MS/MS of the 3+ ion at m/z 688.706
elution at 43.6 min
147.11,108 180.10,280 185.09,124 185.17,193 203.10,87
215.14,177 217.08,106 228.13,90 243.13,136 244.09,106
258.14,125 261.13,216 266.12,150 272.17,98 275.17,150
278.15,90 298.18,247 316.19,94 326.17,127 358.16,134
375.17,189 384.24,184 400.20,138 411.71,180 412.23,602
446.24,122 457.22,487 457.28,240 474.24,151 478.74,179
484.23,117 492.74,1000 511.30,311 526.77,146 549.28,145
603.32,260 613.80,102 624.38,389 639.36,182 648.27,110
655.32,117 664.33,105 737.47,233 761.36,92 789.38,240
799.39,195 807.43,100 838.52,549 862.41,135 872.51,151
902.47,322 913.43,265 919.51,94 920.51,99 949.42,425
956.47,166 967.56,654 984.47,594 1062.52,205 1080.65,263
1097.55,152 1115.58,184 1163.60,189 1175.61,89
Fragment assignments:
y1 147.11
y2 275.17
y3 412.23
y4 511.30
y5 624.38
y6 737.47
y7 838.52
y8 967.56
y9 1080.65
b2 228.13
b3 384.24
b6 639.36
b7 799.39
b7++ 400.20
b8 913.43
b8++ 457.22
b9 984.47
b9++ 492.74
b10 1097.55
b10++ 549.28
b11++ 613.80
b12++ 664.33
y2-NH3 258.14
b9-NH3++ 484.23
b12-H2O++ 655.32
a9 956.47
PS internal 185.09
TL internal 215.14
LE internal 243.13
HQ internal 266.12
Assignment: VQRPSAC[+57.0215]NALETLLVHQK, 0.99
Formula: C88H150N28O27S
Theoretical neutral mass: 2063.0946 Da
Explained intensity: 59%
Source protein: Gamma-glutamyl phosphate reductase (proA, Q7N7B1)
Position in protein: 247-264
Probably co-isolated: IM[+15.9949]NVLGEPIDMK/2 at m/z 688.35, with b2 261.13, y2 278.15, b3 375.17, b4 474.24, y5 603.32, y7 789.38, y8 902.47, y10 1115.58

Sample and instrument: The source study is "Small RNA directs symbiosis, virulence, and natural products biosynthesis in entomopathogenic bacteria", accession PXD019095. Sample organism: Photorhabdus laumondii. The study examines how the Hfq-dependent small RNA ArcZ controls specialized metabolite production in entomopathogenic bacteria by base-pairing with the mRNA of the repressor HexA. Label-free proteomics of bacterial cell pellets was used alongside transcriptomics to describe the regulon. The digest was prepared with trypsin. The data come from Q Exactive.